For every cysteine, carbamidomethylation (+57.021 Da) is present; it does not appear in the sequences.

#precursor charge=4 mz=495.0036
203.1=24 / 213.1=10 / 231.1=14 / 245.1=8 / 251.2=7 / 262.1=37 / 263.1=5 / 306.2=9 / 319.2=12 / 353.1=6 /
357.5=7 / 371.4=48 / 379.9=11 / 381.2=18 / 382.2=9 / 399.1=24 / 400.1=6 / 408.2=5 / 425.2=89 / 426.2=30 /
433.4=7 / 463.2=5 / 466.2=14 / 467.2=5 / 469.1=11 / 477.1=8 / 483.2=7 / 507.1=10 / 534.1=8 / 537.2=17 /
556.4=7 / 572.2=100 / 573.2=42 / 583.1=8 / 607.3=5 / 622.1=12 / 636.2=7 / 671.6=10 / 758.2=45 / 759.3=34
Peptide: VMFPIHDHHGAVVAFSGR - 90%
Error: +0.7 ppm; Matched intensity: 19%; Backbone bonds with an ion: 8 of 17; Organism: Bacillus subtilis
What each peak is: 319.2 y3, 466.2 y4, 537.2 y5, 636.2 y6, 379.9 y11(3+), 534.1 y15(3+), 231.1 b2, 622.1 b11(2+), 671.6 b12(2+), 213.1 b2-H2O, 203.1 a2, 467.2 y4 isotope

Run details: Sampled organism(s): Bacillus subtilis subsp. subtilis NCIB 3610 = ATCC 6051 = DSM 10. Experimental condition: strain: NCIB 3610; material: pellicle biofilm cells; time: 32 h. The protein sample was treated with trypsin for digestion. Tandem mass spectra were obtained by HCD. The fragment scans are low resolution (about ±0.5 m/z).